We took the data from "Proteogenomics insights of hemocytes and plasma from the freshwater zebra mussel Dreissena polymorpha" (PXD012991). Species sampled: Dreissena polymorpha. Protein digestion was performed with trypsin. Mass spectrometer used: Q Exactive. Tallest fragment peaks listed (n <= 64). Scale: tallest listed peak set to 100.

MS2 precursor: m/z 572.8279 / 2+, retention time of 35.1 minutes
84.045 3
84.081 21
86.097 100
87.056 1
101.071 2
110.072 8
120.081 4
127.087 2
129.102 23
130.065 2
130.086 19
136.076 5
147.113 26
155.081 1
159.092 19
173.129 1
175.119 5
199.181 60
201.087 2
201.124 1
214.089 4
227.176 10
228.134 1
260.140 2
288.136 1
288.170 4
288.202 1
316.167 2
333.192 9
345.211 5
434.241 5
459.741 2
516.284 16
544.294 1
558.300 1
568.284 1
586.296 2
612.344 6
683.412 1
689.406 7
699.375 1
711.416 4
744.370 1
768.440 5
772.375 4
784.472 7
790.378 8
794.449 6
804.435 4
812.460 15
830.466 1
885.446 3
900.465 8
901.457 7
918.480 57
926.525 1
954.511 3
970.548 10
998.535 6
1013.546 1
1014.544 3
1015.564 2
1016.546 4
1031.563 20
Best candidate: IINDRVTWK, probability 99%
PTMs: none
Elemental formula: C52H85N15O14
Calculated mass: 1143.6400 Da
Share of listed intensity explained: 85%
Backbone bonds with an ion: 8 of 8
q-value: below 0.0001
Protein match: Cystatin (DPMN_056876, A0A9D4CTD3)
Location: 40-48
Precursor neutral mass: 1143.641 Da
Residues whose order the peaks leave open: none
Explained peaks: 86.10 imm(L/I) | 199.18 a2 | 918.48 y7 | 147.11 y1 | 129.10 y1-H2O | 84.08 imm(K-NH3) | 1031.56 y8 | 130.09 y1-NH3 | 159.09 imm(W) | 516.28 y8 2+ | 812.46 b7 | 227.18 b2 | 970.55 a8 | 333.19 y2 | 900.47 y7-H2O | 784.47 a7 | 689.41 y5 | 901.46 y7-NH3 | 998.54 b8 | 612.34 b5 | 794.45 b7-H2O | 345.21 y5 2+ | 434.24 y3 | 804.44 y6 | 711.42 b6 | 1014.54 y8-NH3 | 316.17 y2-NH3 | 260.14 int TW-CO | 459.74 y7 2+ | 1013.55 y8-H2O | 228.13 int IN | 288.14 int TW | 201.12 int VT | 173.13 int VT-CO | 87.06 imm(N)